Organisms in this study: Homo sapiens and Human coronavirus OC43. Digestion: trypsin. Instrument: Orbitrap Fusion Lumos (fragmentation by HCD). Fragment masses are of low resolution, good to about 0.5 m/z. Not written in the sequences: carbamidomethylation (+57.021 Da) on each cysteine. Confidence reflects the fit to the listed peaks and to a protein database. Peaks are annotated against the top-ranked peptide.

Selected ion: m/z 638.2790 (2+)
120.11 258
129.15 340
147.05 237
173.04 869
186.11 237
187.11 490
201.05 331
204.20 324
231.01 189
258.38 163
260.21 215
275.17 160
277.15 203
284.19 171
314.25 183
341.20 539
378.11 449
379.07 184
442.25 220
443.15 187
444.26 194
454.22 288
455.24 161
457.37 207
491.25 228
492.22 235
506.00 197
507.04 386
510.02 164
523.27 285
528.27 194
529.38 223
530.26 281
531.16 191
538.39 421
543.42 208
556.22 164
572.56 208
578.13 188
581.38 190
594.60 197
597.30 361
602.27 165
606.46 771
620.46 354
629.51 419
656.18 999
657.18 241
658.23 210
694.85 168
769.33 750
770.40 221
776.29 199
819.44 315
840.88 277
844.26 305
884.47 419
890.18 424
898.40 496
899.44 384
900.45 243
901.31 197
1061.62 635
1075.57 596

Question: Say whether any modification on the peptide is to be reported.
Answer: Yep: oxidation on M3.

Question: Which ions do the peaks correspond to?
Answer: 147.05 = y(1)+ +K, 204.20 = y(2)+ +G, 341.20 = y(3)+ +H, 454.22 = y(4)+ +L, 656.18 = y(6)+ +SD, 769.33 = y(7)+ +L, 898.40 = y(8)+ +E, 523.27 = y(9)++ +M[+15.9949], 231.01 = b(2)+ +DD, 378.11 = b(3)+ +M[+15.9949], 507.04 = b(4)+ +E, 129.15 = y(1)-H2O+, 186.11 = y(2)-H2O+, 602.27 = b(5)-H2O+, 629.51 = parent-H2O++, 657.18 = y(6)+ iso1, 770.40 = y(7)+ iso1

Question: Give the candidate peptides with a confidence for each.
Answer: DDM[+15.9949]ELSDLHGK (near certain)